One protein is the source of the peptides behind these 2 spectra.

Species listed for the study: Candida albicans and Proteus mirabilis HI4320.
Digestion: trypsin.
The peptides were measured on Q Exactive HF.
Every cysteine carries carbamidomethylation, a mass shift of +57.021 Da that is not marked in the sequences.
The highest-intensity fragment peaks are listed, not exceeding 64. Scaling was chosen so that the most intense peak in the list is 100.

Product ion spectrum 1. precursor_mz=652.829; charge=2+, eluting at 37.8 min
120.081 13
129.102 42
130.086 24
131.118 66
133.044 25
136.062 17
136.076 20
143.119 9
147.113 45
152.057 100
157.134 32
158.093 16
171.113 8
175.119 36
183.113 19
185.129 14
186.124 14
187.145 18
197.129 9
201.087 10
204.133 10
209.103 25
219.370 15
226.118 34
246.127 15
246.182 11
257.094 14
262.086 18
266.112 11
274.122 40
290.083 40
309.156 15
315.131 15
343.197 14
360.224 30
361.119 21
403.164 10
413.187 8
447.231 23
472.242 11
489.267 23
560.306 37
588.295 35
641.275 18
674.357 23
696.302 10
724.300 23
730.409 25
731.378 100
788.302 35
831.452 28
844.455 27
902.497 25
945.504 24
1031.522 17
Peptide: ICEATGIAENVK
Probability: 99%
Not ruled out: none
Labelled peaks:
129.10,y1-H2O
130.09,y1-NH3
133.04,C(cam) immonium
147.11,y1
246.13,a2
246.18,y2
274.12,b2
315.13,AEN internal
343.20,y3-NH3
360.22,y3
361.12,CEA internal
403.16,b3
472.24,y4-NH3
489.27,y4
560.31,y5
730.41,y7
831.45,y8
902.50,y9

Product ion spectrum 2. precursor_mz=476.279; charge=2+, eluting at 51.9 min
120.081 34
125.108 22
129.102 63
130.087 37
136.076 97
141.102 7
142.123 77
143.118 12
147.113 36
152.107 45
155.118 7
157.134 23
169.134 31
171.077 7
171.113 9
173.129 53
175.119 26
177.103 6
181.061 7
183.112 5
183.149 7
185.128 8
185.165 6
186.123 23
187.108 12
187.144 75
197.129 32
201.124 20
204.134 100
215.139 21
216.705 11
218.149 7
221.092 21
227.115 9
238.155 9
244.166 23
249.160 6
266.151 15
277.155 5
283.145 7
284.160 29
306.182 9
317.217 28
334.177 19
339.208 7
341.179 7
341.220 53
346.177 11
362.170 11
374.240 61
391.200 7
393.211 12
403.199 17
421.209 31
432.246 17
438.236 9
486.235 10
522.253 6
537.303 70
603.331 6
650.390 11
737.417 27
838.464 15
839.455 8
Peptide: LTSIYGIGK
Probability: 99%
Not ruled out: none
Labelled peaks:
129.10,y1-H2O
130.09,y1-NH3
136.08,Y immonium
143.12,GI-CO internal
147.11,y1
171.11,GI internal
173.13,SI-CO internal
183.11,SI-H2O internal
186.12,y2-H2O
187.11,y2-NH3
187.14,a2
197.13,b2-H2O
201.12,SI internal
204.13,y2
215.14,b2
221.09,YG internal
249.16,IY-CO internal
277.16,IY internal
284.16,b3-H2O
317.22,y3
334.18,IYG internal
374.24,y4
391.20,YGIG internal
421.21,SIYG internal
537.30,y5
650.39,y6
737.42,y7
838.46,y8

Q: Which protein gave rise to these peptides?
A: Small ribosomal subunit protein uS13 (rpsM, B4F1K6, Proteus mirabilis).

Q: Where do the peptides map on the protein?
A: LTSIYGIGK (19-27), ICEATGIAENVK (33-44).

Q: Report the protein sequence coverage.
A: They cover 21 of 118 residues (18%).